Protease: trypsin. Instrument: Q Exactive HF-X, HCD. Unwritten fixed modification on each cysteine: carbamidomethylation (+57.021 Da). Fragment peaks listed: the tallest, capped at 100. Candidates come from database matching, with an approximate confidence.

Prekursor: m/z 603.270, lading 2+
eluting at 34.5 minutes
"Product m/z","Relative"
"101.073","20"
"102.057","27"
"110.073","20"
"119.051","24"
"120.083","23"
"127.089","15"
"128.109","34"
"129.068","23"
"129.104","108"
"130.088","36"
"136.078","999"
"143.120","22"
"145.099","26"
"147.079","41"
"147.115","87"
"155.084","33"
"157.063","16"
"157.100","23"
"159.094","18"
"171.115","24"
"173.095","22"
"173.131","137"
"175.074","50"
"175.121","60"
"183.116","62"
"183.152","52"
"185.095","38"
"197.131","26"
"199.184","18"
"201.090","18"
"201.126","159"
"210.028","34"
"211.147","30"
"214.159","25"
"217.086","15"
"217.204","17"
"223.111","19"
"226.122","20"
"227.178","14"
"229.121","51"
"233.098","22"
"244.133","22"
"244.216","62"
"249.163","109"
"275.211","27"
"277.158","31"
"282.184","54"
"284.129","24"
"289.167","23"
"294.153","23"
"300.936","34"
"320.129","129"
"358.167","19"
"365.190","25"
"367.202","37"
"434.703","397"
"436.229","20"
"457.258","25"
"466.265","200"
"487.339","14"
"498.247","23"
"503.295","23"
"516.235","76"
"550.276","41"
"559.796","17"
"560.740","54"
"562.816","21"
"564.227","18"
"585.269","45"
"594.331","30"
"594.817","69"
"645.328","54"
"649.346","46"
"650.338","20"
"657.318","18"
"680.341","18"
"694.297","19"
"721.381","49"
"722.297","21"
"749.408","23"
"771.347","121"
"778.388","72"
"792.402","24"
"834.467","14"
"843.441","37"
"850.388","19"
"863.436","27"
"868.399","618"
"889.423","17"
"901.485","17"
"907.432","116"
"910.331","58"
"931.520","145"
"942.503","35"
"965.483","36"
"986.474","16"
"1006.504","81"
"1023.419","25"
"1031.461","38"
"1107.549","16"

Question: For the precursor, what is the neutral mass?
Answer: First m/z − 1.00728, then × 2: 1204.525 Da.

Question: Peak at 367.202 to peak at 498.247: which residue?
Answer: Delta = 131.045; match: methionine (M) (residue mass 131.040).

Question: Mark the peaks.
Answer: 147.115 y1, 367.202 y3, 498.247 y4, 771.347 y7, 868.399 y8, 434.703 y8 2+, 1031.461 y9, 516.235 y9 2+, 175.074 b2, 129.104 y1-H2O, 130.088 y1-NH3, 850.388 y8-H2O, 157.063 b2-H2O, 320.129 b3-H2O, 147.079 a2, 127.089 int PG-CO, 155.084 int PG, 217.086 int ES, 284.129 int PGE, 102.057 imm E, 136.078 imm Y

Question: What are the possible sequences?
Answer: SSYPGESMGYK 99%
Probable co-eluting peptide: VTVEEVNAAM(ox)K/2 at m/z 603.81, with 201.126 b2, 294.153 y2, 365.190 y3, 436.229 y4, 550.276 y5, 649.346 y6, 778.388 y7, 907.432 y8, 1006.504 y9, 1107.549 y10